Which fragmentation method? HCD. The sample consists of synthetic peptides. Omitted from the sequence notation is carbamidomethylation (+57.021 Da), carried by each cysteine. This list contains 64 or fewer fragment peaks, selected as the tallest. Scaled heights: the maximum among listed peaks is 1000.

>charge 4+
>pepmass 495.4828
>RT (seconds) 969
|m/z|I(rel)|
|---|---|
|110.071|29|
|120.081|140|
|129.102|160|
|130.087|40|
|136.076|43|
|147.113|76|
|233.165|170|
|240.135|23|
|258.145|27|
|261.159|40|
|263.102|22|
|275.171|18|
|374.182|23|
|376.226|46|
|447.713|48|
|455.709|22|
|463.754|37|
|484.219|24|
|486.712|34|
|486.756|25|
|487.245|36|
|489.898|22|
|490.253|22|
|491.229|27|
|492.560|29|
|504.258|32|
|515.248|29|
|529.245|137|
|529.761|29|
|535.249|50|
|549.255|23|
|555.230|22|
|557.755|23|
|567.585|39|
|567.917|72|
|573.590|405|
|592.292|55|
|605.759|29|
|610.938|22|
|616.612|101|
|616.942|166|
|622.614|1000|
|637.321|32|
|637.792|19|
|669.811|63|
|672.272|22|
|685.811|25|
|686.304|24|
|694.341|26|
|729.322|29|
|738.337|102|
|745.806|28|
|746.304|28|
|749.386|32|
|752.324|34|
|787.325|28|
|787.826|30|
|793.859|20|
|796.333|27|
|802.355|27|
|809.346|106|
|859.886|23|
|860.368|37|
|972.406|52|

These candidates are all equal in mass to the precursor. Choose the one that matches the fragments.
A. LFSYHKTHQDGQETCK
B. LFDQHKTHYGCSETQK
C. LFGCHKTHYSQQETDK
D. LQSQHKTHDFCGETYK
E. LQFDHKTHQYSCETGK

It's B: LFDQHKTHYGCSETQK.

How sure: secure
Peak annotations:
- 147.11: y1
- 275.17: y2
- 376.23: y3
- 592.29: y5
- 752.32: y6
- 809.35: y7
- 972.41: y8
- 486.71: y8^2
- 555.23: y9^2
- 605.76: y10^2
- 669.81: y11^2
- 738.34: y12^2
- 492.56: y12^3
- 535.25: y13^3
- 859.89: y14^2
- 573.59: y14^3
- 622.61: y15^3
- 261.16: b2
- 504.26: b8^2
- 802.36: b13^2
- 129.10: y1-H2O
- 130.09: y1-NH3
- 258.15: y2-NH3
- 487.25: y4-H2O
- 793.86: y13-NH3^2
- 685.81: b11-NH3^2
- 729.32: b12-NH3^2
- 233.17: a2
- 491.23: prec-NH3^4
- 263.10: int FD
- 110.07: imm H
- 120.08: imm F
- 136.08: imm Y